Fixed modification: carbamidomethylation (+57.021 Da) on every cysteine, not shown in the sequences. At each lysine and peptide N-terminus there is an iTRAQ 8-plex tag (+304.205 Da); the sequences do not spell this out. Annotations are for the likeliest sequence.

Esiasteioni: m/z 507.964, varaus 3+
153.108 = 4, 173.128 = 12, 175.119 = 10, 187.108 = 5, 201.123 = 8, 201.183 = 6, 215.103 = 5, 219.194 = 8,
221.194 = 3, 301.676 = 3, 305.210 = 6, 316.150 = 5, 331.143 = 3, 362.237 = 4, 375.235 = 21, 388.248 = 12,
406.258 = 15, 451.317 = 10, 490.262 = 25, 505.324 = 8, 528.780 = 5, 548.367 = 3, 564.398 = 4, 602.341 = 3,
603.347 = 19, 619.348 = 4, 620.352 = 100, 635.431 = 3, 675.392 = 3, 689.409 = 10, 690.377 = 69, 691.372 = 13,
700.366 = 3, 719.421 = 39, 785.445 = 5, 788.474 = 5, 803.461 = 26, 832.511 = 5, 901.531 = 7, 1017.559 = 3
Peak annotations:
ion	m/z
y1	175.119
y3	375.235
y4	490.262
y5	603.347
y6	690.377
y7	803.461
y9	1017.559
b1	406.258
b2	505.324
b3	620.352
b4	719.421
b5	832.511
y7-H2O	785.445
b3-H2O	602.341
b6-H2O	901.531
int. LS-CO	173.128
int. VD-CO	187.108
int. LS	201.123
int. VD	215.103
int. SLD	316.150
intact tag	305.210
Sequence: TVDVLSLDSIR
Certainty: firm, 99%
Could also be: nothing close
Modifications: only the fixed ones
Elemental formula: C59[13C]7H116N17[15N]O22
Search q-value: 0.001
Source protein: chorismate mutase (PTTT1_LOCUS5921, A0A8J9SEW9)
Position in protein: 11-21
Species: Phaeodactylum tricornutum

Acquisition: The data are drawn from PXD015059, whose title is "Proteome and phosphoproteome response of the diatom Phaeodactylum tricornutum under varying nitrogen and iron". Source organism: Phaeodactylum tricornutum. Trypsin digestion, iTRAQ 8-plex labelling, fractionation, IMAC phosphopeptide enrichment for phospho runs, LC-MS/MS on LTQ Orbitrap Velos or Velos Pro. The sample: material: cells. Peptides were produced with trypsin as the protease. Note that the instrument was LTQ Orbitrap Velos.